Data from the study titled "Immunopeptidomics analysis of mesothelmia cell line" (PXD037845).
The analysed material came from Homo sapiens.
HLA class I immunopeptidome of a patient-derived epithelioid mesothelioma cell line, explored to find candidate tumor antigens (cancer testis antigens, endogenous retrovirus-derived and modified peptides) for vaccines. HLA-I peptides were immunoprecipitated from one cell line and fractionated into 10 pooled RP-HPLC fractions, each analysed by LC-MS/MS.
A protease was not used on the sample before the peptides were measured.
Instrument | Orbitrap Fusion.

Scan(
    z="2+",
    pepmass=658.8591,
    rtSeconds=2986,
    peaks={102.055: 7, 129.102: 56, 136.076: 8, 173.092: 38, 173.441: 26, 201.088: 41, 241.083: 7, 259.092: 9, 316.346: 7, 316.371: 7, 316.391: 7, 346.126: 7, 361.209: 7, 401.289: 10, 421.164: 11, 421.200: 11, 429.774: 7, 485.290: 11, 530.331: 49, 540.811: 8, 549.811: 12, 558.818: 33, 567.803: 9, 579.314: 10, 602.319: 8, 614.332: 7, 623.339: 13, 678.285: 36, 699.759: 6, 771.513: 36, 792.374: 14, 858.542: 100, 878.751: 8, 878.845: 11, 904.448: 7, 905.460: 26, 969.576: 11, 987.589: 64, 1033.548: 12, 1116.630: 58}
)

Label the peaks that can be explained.
imm E = 102.055 | a2 = 173.092 | b2 = 201.088 | internal EE-H2O = 241.083 | internal EE = 259.092 | internal EES = 346.126 | y3 = 401.289 | y7++ = 429.774 | y8-H2O++ = 485.290 | y4 = 530.331 | y9-H2O++ = 549.811 | y9++ = 558.818 | y10-H2O++ = 614.332 | y10++ = 623.339 | y6 = 771.513 | y7 = 858.542 | y8-H2O = 969.576 | y8 = 987.589 | y9 = 1116.630

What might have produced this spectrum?
AEEESLKERLI
Probability: 99%

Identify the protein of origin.
Protein regulator of cytokinesis 1 (PRC1, O43663), residues 56 to 66.

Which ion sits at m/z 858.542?
The ion y7 gives the peak at m/z 858.542; it corresponds to the last 7 residues (SLKERLI), charge 1+.